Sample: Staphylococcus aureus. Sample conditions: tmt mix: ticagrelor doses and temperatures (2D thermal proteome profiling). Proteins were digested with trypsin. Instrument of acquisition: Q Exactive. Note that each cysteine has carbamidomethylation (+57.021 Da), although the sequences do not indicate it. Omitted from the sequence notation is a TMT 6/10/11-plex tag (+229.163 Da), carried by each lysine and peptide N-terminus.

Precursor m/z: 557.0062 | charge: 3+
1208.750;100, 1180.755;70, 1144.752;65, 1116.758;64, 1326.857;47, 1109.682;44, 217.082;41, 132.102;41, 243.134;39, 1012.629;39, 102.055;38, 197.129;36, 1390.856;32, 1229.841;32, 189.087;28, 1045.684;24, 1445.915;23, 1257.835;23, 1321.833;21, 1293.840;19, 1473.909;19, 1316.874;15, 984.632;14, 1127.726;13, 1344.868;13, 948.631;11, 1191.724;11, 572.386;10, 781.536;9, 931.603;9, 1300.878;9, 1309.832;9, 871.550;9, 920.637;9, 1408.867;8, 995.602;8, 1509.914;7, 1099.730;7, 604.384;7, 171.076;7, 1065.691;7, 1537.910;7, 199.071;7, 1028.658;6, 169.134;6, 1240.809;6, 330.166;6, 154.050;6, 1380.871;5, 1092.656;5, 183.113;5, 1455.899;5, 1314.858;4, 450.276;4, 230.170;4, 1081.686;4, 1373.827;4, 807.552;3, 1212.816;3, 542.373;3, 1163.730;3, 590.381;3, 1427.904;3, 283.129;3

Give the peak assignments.
y1: 132.102
b2: 542.373
b5^2: 450.276
b6: 1012.629
b7: 1109.682
b8: 1208.750
b9: 1321.833
b10: 1408.867
b11: 1537.910
y2-H2O: 243.134
y3-H2O: 330.166
b6-CH4SO: 948.631
b6-NH3: 995.602
b7-CH4SO: 1045.684
b7-NH3: 1092.656
b8-CH4SO: 1144.752
b8-NH3: 1191.724
b9-CH4SO: 1257.835
b10-CH4SO: 1344.868
b10-H2O: 1390.856
b11-CH4SO: 1473.909
a6: 984.632
a7: 1081.686
a8: 1180.755
a9: 1293.840
a10: 1380.871
a11: 1509.914
immonium E: 102.055
cleaved tag: 230.170

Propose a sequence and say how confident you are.
RRPM[Oxidation]IIPVISEI - high

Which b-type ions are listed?
b2, b5, b6, b7, b8, b9, b10 and b11.